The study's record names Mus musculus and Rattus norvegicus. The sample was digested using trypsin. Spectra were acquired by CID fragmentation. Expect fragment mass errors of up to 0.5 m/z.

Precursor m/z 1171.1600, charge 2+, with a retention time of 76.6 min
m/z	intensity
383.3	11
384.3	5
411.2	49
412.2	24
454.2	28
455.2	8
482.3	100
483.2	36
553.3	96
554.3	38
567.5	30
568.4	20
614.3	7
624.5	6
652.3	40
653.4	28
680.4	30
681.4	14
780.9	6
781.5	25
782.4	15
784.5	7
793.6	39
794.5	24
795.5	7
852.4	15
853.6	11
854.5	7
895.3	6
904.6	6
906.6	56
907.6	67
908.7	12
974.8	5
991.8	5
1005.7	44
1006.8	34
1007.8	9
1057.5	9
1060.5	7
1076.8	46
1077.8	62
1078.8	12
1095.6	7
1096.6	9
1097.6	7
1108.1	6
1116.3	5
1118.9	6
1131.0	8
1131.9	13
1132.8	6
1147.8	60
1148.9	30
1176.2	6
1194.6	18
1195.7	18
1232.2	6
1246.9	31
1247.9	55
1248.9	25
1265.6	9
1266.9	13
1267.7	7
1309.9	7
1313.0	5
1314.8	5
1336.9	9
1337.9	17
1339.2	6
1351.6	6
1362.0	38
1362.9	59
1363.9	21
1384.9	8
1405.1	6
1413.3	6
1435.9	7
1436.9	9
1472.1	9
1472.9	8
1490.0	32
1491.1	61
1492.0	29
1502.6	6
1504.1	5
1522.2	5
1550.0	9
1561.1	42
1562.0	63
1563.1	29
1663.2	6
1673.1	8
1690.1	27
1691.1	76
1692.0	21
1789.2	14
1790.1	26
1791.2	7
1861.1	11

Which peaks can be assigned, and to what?
454.2 -> y4 | 567.5 -> y5 +L | 680.4 -> y6 +L | 793.6 -> y7 +L | 906.6 -> y8 +L | 1005.7 -> y9 +V | 1076.8 -> y10 +A | 1147.8 -> y11 +A | 1246.9 -> y12 +V | 1362.0 -> y13 +D | 1490.0 -> y14 +Q | 1561.1 -> y15 +A | 1690.1 -> y16 +E | 1789.2 -> y17 +V | 895.3 -> y17^2 | 411.2 -> b3 +[Gln->pyro-Glu]-QLW | 482.3 -> b4 +A | 553.3 -> b5 +A | 652.3 -> b6 +V | 781.5 -> b7 +E | 852.4 -> b8 +A | 1095.6 -> b10 +QD | 1194.6 -> b11 +V | 1265.6 -> b12 +A | 1336.9 -> b13 +A | 1435.9 -> b14 +V | 1472.1 -> y14-18 | 1673.1 -> y16-17 | 624.5 -> a6 | 383.3 -> y3 or a3 | 455.2 -> y4 13C | 483.2 -> b4 13C | 554.3 -> b5 13C | 681.4 -> y6 13C | 782.4 -> b7 13C | 794.5 -> y7 13C | 1006.8 -> y9 13C | 1148.9 -> y11 13C

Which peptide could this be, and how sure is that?
[Gln->pyro-Glu]-QLWAAVEAQDVAAVLLLLAHAR (99%)

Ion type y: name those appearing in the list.
y4, y5, y6, y7, y8, y9, y10, y11, y12, y13, y14, y15, y16 and y17.

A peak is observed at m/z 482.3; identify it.
Identity of m/z 482.3: b4 - the first 4 residues (QLWA), charge 1+.